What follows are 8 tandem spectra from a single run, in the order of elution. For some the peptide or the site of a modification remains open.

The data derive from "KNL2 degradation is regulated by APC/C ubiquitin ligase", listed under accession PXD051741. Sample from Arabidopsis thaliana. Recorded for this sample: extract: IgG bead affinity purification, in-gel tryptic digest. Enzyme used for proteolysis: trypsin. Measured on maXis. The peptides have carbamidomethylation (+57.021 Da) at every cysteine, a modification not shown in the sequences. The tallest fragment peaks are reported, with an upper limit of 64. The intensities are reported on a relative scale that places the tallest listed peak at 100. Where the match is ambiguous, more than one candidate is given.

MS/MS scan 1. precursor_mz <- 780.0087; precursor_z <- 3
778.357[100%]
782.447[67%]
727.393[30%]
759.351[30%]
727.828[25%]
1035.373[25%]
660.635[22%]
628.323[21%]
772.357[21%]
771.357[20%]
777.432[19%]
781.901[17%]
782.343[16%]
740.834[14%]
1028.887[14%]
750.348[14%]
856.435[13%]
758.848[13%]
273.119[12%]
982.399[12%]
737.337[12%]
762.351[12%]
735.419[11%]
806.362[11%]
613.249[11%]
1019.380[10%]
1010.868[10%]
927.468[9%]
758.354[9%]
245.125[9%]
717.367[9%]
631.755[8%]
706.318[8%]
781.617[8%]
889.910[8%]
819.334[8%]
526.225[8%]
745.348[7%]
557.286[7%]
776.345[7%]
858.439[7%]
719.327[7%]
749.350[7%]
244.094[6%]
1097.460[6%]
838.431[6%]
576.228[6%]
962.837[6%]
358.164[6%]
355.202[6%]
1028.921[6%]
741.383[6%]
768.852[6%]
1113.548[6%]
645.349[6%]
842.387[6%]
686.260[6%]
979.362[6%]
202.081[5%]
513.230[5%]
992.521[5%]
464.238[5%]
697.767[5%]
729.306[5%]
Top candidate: KDEEESTYNEGEAEVAMAHAK (prob. 90%)
Modifications: none
Fragment ions:
778.357[100%] <n/a>
782.447[67%] <n/a>
727.393[30%] <y7>
759.351[30%] <n/a>
727.828[25%] <n/a>
1035.373[25%] <n/a>
660.635[22%] <n/a>
628.323[21%] <y6>
772.357[21%] <n/a>
771.357[20%] <n/a>
777.432[19%] <n/a>
781.901[17%] <n/a>
782.343[16%] <n/a>
740.834[14%] <n/a>
1028.887[14%] <n/a>
750.348[14%] <n/a>
856.435[13%] <y8>
758.848[13%] <n/a>
273.119[12%] <n/a>
982.399[12%] <b8>
737.337[12%] <n/a>
762.351[12%] <n/a>
735.419[11%] <n/a>
806.362[11%] <n/a>
613.249[11%] <b10 2+>
1019.380[10%] <n/a>
1010.868[10%] <n/a>
927.468[9%] <y9>
758.354[9%] <n/a>
245.125[9%] <n/a>
717.367[9%] <n/a>
631.755[8%] <n/a>
706.318[8%] <n/a>
781.617[8%] <n/a>
889.910[8%] <n/a>
819.334[8%] <b7>
526.225[8%] <n/a>
745.348[7%] <n/a>
557.286[7%] <y5>
776.345[7%] <n/a>
858.439[7%] <n/a>
719.327[7%] <n/a>
749.350[7%] <n/a>
244.094[6%] <n/a>
1097.460[6%] <n/a>
838.431[6%] <y8-H2O>
576.228[6%] <n/a>
962.837[6%] <n/a>
358.164[6%] <n/a>
355.202[6%] <n/a>
1028.921[6%] <n/a>
741.383[6%] <n/a>
768.852[6%] <n/a>
1113.548[6%] <y11>
645.349[6%] <n/a>
842.387[6%] <n/a>
686.260[6%] <n/a>
979.362[6%] <n/a>
202.081[5%] <n/a>
513.230[5%] <n/a>
992.521[5%] <n/a>
464.238[5%] <y9 2+>
697.767[5%] <b12-NH3 2+>
729.306[5%] <n/a>

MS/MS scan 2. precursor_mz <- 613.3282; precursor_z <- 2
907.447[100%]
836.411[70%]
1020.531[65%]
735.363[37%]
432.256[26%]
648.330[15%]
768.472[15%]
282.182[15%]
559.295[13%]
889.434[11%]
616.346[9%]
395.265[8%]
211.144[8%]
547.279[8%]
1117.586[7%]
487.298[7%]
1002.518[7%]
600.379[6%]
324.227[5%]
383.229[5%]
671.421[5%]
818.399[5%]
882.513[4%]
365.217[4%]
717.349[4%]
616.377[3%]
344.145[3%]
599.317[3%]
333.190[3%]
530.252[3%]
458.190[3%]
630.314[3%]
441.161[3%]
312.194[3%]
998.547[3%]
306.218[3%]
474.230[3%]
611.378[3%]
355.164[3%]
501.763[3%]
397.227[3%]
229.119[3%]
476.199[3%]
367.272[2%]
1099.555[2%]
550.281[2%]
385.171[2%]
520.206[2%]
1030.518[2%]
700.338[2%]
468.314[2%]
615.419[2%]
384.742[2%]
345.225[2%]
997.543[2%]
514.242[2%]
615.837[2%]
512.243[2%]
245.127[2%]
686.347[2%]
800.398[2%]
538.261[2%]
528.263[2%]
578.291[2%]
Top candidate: VEDNPALAAAVR (prob. 90%)
Modifications: none
Fragment ions:
907.447[100%] <n/a>
836.411[70%] <n/a>
1020.531[65%] <n/a>
735.363[37%] <n/a>
432.256[26%] <n/a>
648.330[15%] <n/a>
768.472[15%] <y8>
282.182[15%] <n/a>
559.295[13%] <n/a>
889.434[11%] <n/a>
616.346[9%] <n/a>
395.265[8%] <n/a>
211.144[8%] <n/a>
547.279[8%] <n/a>
1117.586[7%] <n/a>
487.298[7%] <y5>
1002.518[7%] <n/a>
600.379[6%] <y6>
324.227[5%] <n/a>
383.229[5%] <n/a>
671.421[5%] <y7>
818.399[5%] <n/a>
882.513[4%] <y9>
365.217[4%] <n/a>
717.349[4%] <n/a>
616.377[3%] <n/a>
344.145[3%] <b3>
599.317[3%] <n/a>
333.190[3%] <n/a>
530.252[3%] <n/a>
458.190[3%] <b4>
630.314[3%] <n/a>
441.161[3%] <b4-NH3>
312.194[3%] <n/a>
998.547[3%] <n/a>
306.218[3%] <n/a>
474.230[3%] <n/a>
611.378[3%] <n/a>
355.164[3%] <n/a>
501.763[3%] <n/a>
397.227[3%] <n/a>
229.119[3%] <b2>
476.199[3%] <n/a>
367.272[2%] <n/a>
1099.555[2%] <n/a>
550.281[2%] <n/a>
385.171[2%] <n/a>
520.206[2%] <n/a>
1030.518[2%] <n/a>
700.338[2%] <n/a>
468.314[2%] <n/a>
615.419[2%] <n/a>
384.742[2%] <y8 2+>
345.225[2%] <y3>
997.543[2%] <y10>
514.242[2%] <n/a>
615.837[2%] <n/a>
512.243[2%] <n/a>
245.127[2%] <n/a>
686.347[2%] <n/a>
800.398[2%] <n/a>
538.261[2%] <n/a>
528.263[2%] <n/a>
578.291[2%] <n/a>

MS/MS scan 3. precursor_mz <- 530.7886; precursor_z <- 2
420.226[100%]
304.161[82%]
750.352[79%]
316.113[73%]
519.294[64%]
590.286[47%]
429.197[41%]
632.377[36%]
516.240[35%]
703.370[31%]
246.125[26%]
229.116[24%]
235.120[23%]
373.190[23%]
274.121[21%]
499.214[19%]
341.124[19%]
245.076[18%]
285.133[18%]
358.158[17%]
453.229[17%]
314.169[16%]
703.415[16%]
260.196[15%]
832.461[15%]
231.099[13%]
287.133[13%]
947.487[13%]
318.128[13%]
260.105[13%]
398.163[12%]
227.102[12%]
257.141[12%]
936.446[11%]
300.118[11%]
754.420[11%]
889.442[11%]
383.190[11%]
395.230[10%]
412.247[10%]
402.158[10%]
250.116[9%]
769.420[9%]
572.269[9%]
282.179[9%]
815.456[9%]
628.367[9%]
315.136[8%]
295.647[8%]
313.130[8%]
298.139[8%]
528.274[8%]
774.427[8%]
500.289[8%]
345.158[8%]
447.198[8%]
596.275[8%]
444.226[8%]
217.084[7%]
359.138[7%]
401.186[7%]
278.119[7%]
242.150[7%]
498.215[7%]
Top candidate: LDEALVCLK (prob. 99%)
Modifications: only the fixed ones
Fragment ions:
420.226[100%] <y3>
304.161[82%] <n/a>
750.352[79%] <n/a>
316.113[73%] <int. DEA>
519.294[64%] <y4>
590.286[47%] <n/a>
429.197[41%] <b4>
632.377[36%] <y5>
516.240[35%] <n/a>
703.370[31%] <n/a>
246.125[26%] <n/a>
229.116[24%] <b2>
235.120[23%] <n/a>
373.190[23%] <int. LVC>
274.121[21%] <n/a>
499.214[19%] <n/a>
341.124[19%] <n/a>
245.076[18%] <n/a>
285.133[18%] <n/a>
358.158[17%] <b3>
453.229[17%] <n/a>
314.169[16%] <int. EAL>
703.415[16%] <y6>
260.196[15%] <y2>
832.461[15%] <y7>
231.099[13%] <n/a>
287.133[13%] <n/a>
947.487[13%] <y8>
318.128[13%] <n/a>
260.105[13%] <n/a>
398.163[12%] <n/a>
227.102[12%] <n/a>
257.141[12%] <n/a>
936.446[11%] <n/a>
300.118[11%] <n/a>
754.420[11%] <n/a>
889.442[11%] <n/a>
383.190[11%] <n/a>
395.230[10%] <n/a>
412.247[10%] <n/a>
402.158[10%] <n/a>
250.116[9%] <n/a>
769.420[9%] <n/a>
572.269[9%] <n/a>
282.179[9%] <n/a>
815.456[9%] <n/a>
628.367[9%] <n/a>
315.136[8%] <n/a>
295.647[8%] <n/a>
313.130[8%] <n/a>
298.139[8%] <n/a>
528.274[8%] <n/a>
774.427[8%] <n/a>
500.289[8%] <n/a>
345.158[8%] <n/a>
447.198[8%] <n/a>
596.275[8%] <n/a>
444.226[8%] <int. ALVC>
217.084[7%] <n/a>
359.138[7%] <n/a>
401.186[7%] <n/a>
278.119[7%] <n/a>
242.150[7%] <n/a>
498.215[7%] <n/a>

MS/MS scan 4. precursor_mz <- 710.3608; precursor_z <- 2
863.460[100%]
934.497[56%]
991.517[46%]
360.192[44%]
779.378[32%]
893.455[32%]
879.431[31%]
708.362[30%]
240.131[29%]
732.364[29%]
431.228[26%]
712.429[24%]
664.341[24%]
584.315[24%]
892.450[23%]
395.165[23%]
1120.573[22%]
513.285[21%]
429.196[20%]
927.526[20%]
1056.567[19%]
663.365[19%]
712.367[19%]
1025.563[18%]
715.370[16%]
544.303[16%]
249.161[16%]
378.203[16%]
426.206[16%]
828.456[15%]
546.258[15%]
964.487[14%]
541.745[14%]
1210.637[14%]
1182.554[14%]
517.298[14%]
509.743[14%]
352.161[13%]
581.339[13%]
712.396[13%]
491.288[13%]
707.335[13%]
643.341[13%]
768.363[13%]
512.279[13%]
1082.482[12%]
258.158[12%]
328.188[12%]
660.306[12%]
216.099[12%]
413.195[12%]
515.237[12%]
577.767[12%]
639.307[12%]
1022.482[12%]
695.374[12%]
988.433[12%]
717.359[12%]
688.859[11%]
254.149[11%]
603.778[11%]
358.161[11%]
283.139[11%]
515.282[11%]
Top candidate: EAVEVLDQM(ox)ITR (prob. 90%)
Modifications: oxidation on M9
Fragment ions:
863.460[100%] <n/a>
934.497[56%] <n/a>
991.517[46%] <y8>
360.192[44%] <n/a>
779.378[32%] <n/a>
893.455[32%] <n/a>
879.431[31%] <n/a>
708.362[30%] <n/a>
240.131[29%] <n/a>
732.364[29%] <n/a>
431.228[26%] <n/a>
712.429[24%] <n/a>
664.341[24%] <y5>
584.315[24%] <n/a>
892.450[23%] <y7>
395.165[23%] <n/a>
1120.573[22%] <n/a>
513.285[21%] <n/a>
429.196[20%] <b4>
927.526[20%] <y8-CH4SO>
1056.567[19%] <y9-CH4SO>
663.365[19%] <n/a>
712.367[19%] <n/a>
1025.563[18%] <n/a>
715.370[16%] <y6-CH4SO>
544.303[16%] <n/a>
249.161[16%] <n/a>
378.203[16%] <n/a>
426.206[16%] <n/a>
828.456[15%] <y7-CH4SO>
546.258[15%] <n/a>
964.487[14%] <n/a>
541.745[14%] <n/a>
1210.637[14%] <n/a>
1182.554[14%] <n/a>
517.298[14%] <n/a>
509.743[14%] <n/a>
352.161[13%] <n/a>
581.339[13%] <n/a>
712.396[13%] <n/a>
491.288[13%] <n/a>
707.335[13%] <n/a>
643.341[13%] <n/a>
768.363[13%] <n/a>
512.279[13%] <n/a>
1082.482[12%] <n/a>
258.158[12%] <y2-H2O>
328.188[12%] <n/a>
660.306[12%] <n/a>
216.099[12%] <n/a>
413.195[12%] <n/a>
515.237[12%] <n/a>
577.767[12%] <n/a>
639.307[12%] <n/a>
1022.482[12%] <n/a>
695.374[12%] <n/a>
988.433[12%] <n/a>
717.359[12%] <n/a>
688.859[11%] <n/a>
254.149[11%] <n/a>
603.778[11%] <n/a>
358.161[11%] <n/a>
283.139[11%] <n/a>
515.282[11%] <n/a>

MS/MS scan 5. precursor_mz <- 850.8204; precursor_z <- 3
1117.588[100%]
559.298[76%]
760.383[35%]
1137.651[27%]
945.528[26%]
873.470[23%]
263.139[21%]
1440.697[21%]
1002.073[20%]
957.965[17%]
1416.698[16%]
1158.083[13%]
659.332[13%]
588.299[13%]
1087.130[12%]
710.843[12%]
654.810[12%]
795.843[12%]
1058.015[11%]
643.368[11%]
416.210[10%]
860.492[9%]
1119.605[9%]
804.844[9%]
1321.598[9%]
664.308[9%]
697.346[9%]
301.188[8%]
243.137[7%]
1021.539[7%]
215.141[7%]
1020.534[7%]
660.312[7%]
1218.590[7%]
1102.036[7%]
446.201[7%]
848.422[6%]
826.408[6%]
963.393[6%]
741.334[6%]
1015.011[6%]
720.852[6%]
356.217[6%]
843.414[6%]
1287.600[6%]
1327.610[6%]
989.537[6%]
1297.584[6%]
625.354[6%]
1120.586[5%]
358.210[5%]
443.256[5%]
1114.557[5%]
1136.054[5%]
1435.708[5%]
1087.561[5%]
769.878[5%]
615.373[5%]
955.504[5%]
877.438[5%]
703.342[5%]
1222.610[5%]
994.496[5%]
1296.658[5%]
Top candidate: YLTGLLGNDHIAAQFLLLHLLSK (prob. 60%) / something else (prob. 40%)
Fragment ions:
1117.588[100%] <n/a>
559.298[76%] <n/a>
760.383[35%] <n/a>
1137.651[27%] <y21 2+>
945.528[26%] <y17 2+>
873.470[23%] <n/a>
263.139[21%] <n/a>
1440.697[21%] <n/a>
1002.073[20%] <y18 2+>
957.965[17%] <n/a>
1416.698[16%] <n/a>
1158.083[13%] <n/a>
659.332[13%] <n/a>
588.299[13%] <n/a>
1087.130[12%] <y20 2+>
710.843[12%] <n/a>
654.810[12%] <n/a>
795.843[12%] <n/a>
1058.015[11%] <n/a>
643.368[11%] <n/a>
416.210[10%] <n/a>
860.492[9%] <n/a>
1119.605[9%] <n/a>
804.844[9%] <n/a>
1321.598[9%] <n/a>
664.308[9%] <n/a>
697.346[9%] <n/a>
301.188[8%] <n/a>
243.137[7%] <n/a>
1021.539[7%] <n/a>
215.141[7%] <n/a>
1020.534[7%] <n/a>
660.312[7%] <n/a>
1218.590[7%] <n/a>
1102.036[7%] <n/a>
446.201[7%] <n/a>
848.422[6%] <n/a>
826.408[6%] <n/a>
963.393[6%] <n/a>
741.334[6%] <n/a>
1015.011[6%] <n/a>
720.852[6%] <n/a>
356.217[6%] <n/a>
843.414[6%] <n/a>
1287.600[6%] <n/a>
1327.610[6%] <n/a>
989.537[6%] <n/a>
1297.584[6%] <n/a>
625.354[6%] <n/a>
1120.586[5%] <n/a>
358.210[5%] <n/a>
443.256[5%] <n/a>
1114.557[5%] <n/a>
1136.054[5%] <n/a>
1435.708[5%] <n/a>
1087.561[5%] <n/a>
769.878[5%] <n/a>
615.373[5%] <n/a>
955.504[5%] <n/a>
877.438[5%] <n/a>
703.342[5%] <n/a>
1222.610[5%] <n/a>
994.496[5%] <n/a>
1296.658[5%] <n/a>

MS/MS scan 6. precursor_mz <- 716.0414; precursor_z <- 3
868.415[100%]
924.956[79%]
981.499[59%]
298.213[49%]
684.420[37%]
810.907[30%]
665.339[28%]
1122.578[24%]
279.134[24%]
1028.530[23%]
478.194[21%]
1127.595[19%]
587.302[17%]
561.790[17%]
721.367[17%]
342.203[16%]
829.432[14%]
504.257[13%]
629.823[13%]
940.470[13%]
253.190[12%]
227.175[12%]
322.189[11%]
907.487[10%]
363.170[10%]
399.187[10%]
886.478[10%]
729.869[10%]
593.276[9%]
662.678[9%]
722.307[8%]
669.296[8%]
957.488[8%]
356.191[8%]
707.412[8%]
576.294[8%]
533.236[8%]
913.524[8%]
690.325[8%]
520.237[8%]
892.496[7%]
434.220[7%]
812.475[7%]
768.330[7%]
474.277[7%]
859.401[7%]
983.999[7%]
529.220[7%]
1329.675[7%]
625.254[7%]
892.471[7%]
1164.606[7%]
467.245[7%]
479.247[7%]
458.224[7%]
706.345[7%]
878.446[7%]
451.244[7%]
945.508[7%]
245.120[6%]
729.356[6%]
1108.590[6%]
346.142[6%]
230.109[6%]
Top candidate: ALLLDYQAMVAQLEHQFR (prob. 99%)
Modifications: none
Fragment ions:
868.415[100%] <y14 2+>
924.956[79%] <y15 2+>
981.499[59%] <y16 2+>
298.213[49%] <b3>
684.420[37%] <n/a>
810.907[30%] <y13 2+>
665.339[28%] <y11 2+>
1122.578[24%] <n/a>
279.134[24%] <n/a>
1028.530[23%] <y8>
478.194[21%] <int. DYQA>
1127.595[19%] <y9>
587.302[17%] <y4>
561.790[17%] <n/a>
721.367[17%] <n/a>
342.203[16%] <int. LLD>
829.432[14%] <y6>
504.257[13%] <n/a>
629.823[13%] <y10 2+>
940.470[13%] <y7-NH3>
253.190[12%] <n/a>
227.175[12%] <int. LL>
322.189[11%] <y2>
907.487[10%] <n/a>
363.170[10%] <n/a>
399.187[10%] <n/a>
886.478[10%] <n/a>
729.869[10%] <n/a>
593.276[9%] <n/a>
662.678[9%] <n/a>
722.307[8%] <n/a>
669.296[8%] <n/a>
957.488[8%] <y7>
356.191[8%] <n/a>
707.412[8%] <n/a>
576.294[8%] <n/a>
533.236[8%] <n/a>
913.524[8%] <n/a>
690.325[8%] <n/a>
520.237[8%] <int. LDYQ>
892.496[7%] <n/a>
434.220[7%] <n/a>
812.475[7%] <n/a>
768.330[7%] <n/a>
474.277[7%] <n/a>
859.401[7%] <y14-H2O 2+>
983.999[7%] <n/a>
529.220[7%] <n/a>
1329.675[7%] <y11>
625.254[7%] <n/a>
892.471[7%] <n/a>
1164.606[7%] <n/a>
467.245[7%] <n/a>
479.247[7%] <y7 2+>
458.224[7%] <n/a>
706.345[7%] <n/a>
878.446[7%] <n/a>
451.244[7%] <n/a>
945.508[7%] <n/a>
245.120[6%] <n/a>
729.356[6%] <n/a>
1108.590[6%] <n/a>
346.142[6%] <n/a>
230.109[6%] <n/a>

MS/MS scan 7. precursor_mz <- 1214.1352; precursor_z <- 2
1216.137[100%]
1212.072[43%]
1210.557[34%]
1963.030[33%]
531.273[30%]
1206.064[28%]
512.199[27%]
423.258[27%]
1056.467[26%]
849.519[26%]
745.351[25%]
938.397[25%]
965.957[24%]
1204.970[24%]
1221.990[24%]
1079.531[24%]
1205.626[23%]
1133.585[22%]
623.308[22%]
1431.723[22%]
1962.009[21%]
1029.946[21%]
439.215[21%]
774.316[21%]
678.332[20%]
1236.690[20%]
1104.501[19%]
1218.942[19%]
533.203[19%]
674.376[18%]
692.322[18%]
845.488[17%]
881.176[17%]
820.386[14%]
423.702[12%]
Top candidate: SGEGVYVQASTLGSLEALLEYLK (prob. 60%) / something else (prob. 40%)
Fragment ions:
1216.137[100%] <n/a>
1212.072[43%] <n/a>
1210.557[34%] <n/a>
1963.030[33%] <n/a>
531.273[30%] <n/a>
1206.064[28%] <n/a>
512.199[27%] <n/a>
423.258[27%] <y3>
1056.467[26%] <n/a>
849.519[26%] <y7>
745.351[25%] <n/a>
938.397[25%] <n/a>
965.957[24%] <n/a>
1204.970[24%] <n/a>
1221.990[24%] <n/a>
1079.531[24%] <n/a>
1205.626[23%] <p-NH3 2+>
1133.585[22%] <y21-NH3 2+>
623.308[22%] <n/a>
1431.723[22%] <b15-H2O>
1962.009[21%] <n/a>
1029.946[21%] <n/a>
439.215[21%] <n/a>
774.316[21%] <n/a>
678.332[20%] <n/a>
1236.690[20%] <n/a>
1104.501[19%] <n/a>
1218.942[19%] <n/a>
533.203[19%] <n/a>
674.376[18%] <n/a>
692.322[18%] <b7>
845.488[17%] <n/a>
881.176[17%] <n/a>
820.386[14%] <b8>
423.702[12%] <n/a>

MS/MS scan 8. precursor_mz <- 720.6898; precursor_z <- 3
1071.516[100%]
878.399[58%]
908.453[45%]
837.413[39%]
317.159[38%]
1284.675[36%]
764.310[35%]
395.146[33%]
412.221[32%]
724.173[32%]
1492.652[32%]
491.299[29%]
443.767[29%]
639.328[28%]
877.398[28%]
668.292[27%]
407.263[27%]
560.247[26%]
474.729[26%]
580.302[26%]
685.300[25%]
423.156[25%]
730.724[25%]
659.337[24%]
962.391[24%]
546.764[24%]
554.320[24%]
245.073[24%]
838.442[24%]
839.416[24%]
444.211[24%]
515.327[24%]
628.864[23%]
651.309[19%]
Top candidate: EEAETFGLVIYAWDEFLK (prob. 90%)
Modifications: none
Fragment ions:
1071.516[100%] <y8>
878.399[58%] <n/a>
908.453[45%] <y7>
837.413[39%] <y6>
317.159[38%] <n/a>
1284.675[36%] <n/a>
764.310[35%] <b7>
395.146[33%] <n/a>
412.221[32%] <n/a>
724.173[32%] <n/a>
1492.652[32%] <n/a>
491.299[29%] <n/a>
443.767[29%] <n/a>
639.328[28%] <n/a>
877.398[28%] <b8>
668.292[27%] <n/a>
407.263[27%] <y3>
560.247[26%] <n/a>
474.729[26%] <n/a>
580.302[26%] <n/a>
685.300[25%] <n/a>
423.156[25%] <n/a>
730.724[25%] <n/a>
659.337[24%] <n/a>
962.391[24%] <n/a>
546.764[24%] <n/a>
554.320[24%] <n/a>
245.073[24%] <n/a>
838.442[24%] <n/a>
839.416[24%] <n/a>
444.211[24%] <n/a>
515.327[24%] <n/a>
628.864[23%] <n/a>
651.309[19%] <n/a>